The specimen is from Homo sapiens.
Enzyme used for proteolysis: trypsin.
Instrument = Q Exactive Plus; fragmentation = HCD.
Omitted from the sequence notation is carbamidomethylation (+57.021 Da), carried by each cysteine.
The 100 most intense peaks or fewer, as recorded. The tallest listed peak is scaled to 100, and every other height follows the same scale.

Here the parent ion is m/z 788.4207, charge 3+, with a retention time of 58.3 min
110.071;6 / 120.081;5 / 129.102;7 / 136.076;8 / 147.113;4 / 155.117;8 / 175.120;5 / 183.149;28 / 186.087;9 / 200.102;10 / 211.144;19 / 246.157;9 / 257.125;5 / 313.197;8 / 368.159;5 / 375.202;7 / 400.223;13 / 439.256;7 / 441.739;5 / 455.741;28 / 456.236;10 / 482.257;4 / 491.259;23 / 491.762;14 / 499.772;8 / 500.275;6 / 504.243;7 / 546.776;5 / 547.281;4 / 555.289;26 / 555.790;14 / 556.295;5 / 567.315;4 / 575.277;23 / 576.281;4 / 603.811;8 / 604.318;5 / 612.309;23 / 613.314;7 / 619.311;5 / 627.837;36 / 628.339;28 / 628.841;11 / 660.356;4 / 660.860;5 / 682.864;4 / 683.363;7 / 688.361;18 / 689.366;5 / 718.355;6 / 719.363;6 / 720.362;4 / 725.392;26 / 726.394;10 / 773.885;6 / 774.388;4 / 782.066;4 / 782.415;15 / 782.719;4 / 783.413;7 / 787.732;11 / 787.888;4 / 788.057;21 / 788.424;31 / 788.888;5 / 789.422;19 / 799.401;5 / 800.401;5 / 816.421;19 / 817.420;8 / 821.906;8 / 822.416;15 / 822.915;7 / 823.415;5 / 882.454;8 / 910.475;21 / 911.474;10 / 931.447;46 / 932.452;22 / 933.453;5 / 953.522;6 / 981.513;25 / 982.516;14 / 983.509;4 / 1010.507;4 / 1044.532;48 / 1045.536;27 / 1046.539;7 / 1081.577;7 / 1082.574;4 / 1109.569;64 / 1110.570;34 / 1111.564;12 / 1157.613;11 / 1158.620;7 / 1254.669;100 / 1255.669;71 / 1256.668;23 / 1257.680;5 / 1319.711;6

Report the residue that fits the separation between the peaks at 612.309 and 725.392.
With a residue mass of 113.084, leucine or isoleucine (L/I) matches the gap of 113.083.

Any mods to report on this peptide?
Yep: deamidation on N6.

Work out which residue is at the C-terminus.
Arginine [R].

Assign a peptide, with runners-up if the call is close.
VGRPSN[Deamidated]IGQAQPIIDQLAEEAR
Confidence: 0.85
Lower-ranked matches: none in contention

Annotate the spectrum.
129.102: a2
175.120: y1
183.149: int. PI-CO
186.087: int. GQ
200.102: int. QA
211.144: int. PI
246.157: y2
257.125: int. GQA
313.197: b3
375.202: y3
439.256: int. PIID
455.741: b9^2+
482.257: b10-H2O^2+
491.259: b10^2+
491.762: b10^2+ isotope
504.243: y4
546.776: b11-NH3^2+
547.281: b11-NH3^2+ isotope
555.289: b11^2+
555.790: b11^2+ isotope
556.295: b11^2+ 2nd isotope
567.315: int. PIIDQ
575.277: y5
576.281: y5 isotope
603.811: b12^2+
604.318: b12^2+ isotope
612.309: b6
613.314: b6 isotope
627.837: y11^2+
628.339: y11^2+ isotope
628.841: y11^2+ 2nd isotope
660.356: b13^2+
660.860: b13^2+ isotope
682.864: y12-H2O^2+
683.363: y12-NH3^2+
688.361: y6
689.366: y6 isotope
725.392: b7
726.394: b7 isotope
782.415: b8
783.413: b8 isotope
799.401: y7-NH3
800.401: y7-NH3 isotope
816.421: y7
817.420: y7 isotope
910.475: b9
911.474: b9 isotope
931.447: y8
932.452: y8 isotope
933.453: y8 2nd isotope
953.522: a10
981.513: b10
982.516: b10 isotope
1044.532: y9
1045.536: y9 isotope
1046.539: y9 2nd isotope
1081.577: a11
1082.574: a11 isotope
1109.569: b11
1110.570: b11 isotope
1111.564: b11 2nd isotope
1157.613: y10
1158.620: y10 isotope
1254.669: y11
1255.669: y11 isotope
1256.668: y11 2nd isotope
1257.680: y11 3rd isotope
1319.711: b13

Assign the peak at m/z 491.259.
The peak at m/z 491.259 is b10^2+: the first 10 residues (VGRPSNIGQA), charge 2+.

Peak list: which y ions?
y1, y2, y3, y4, y5, y6, y7, y8, y9, y10 and y11.

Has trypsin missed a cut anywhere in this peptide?
No.

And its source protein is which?
Poly(U)-binding-splicing factor PUF60 (PUF60, Q9UHX1), residues 202 to 223.